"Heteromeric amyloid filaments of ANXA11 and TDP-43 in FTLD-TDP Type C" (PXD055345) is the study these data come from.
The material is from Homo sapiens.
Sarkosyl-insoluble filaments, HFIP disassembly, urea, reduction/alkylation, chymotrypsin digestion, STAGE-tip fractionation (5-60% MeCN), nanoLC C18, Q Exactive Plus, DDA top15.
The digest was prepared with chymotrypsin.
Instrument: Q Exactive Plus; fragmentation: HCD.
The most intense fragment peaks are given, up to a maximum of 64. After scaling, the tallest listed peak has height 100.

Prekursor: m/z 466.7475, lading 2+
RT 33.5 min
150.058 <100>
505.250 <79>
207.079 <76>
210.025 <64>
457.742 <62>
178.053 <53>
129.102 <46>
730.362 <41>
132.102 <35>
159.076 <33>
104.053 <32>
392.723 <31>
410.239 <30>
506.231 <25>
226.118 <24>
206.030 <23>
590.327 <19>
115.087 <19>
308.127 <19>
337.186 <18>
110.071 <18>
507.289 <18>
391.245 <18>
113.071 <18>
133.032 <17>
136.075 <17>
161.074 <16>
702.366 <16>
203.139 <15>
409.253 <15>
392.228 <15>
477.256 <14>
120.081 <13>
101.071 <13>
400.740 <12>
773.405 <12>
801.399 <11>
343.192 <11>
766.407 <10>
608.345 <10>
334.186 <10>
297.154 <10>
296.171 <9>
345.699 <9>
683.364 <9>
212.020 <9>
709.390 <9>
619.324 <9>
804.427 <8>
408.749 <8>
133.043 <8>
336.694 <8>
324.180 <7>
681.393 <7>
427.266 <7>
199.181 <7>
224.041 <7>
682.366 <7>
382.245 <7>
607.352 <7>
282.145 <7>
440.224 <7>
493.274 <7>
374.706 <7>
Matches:
- QGKLPTTGM [0.99]
Modifications: none
Elemental formula: C39H69N11O13S
Monoisotopic mass: 931.4797 Da
Mass error: +0.8 ppm
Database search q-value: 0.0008
Source protein: Rho guanine nucleotide exchange factor 7 (ARHGEF7, Q14155)
Protein positions: 523-531
Measured neutral mass: 931.480 Da
Peptide ends: one end was not made by the enzyme
Fragment annotation: a(1) = 101.071; imm(M) = 104.053; y(1) = 150.058; y(2) = 207.079; b(3)-H2O = 296.171; b(3)-NH3 = 297.154; y(3) = 308.127; b(4)-H2O = 409.253; b(4)-NH3 = 410.239; b(4) = 427.266; prec-H2O++ = 457.742; y(5) = 506.231; b(5)-NH3 = 507.289; b(6)-H2O = 607.352; b(6)-NH3 = 608.345; b(7)-NH3 = 709.390; b(8)-NH3 = 766.407; y(8) = 804.427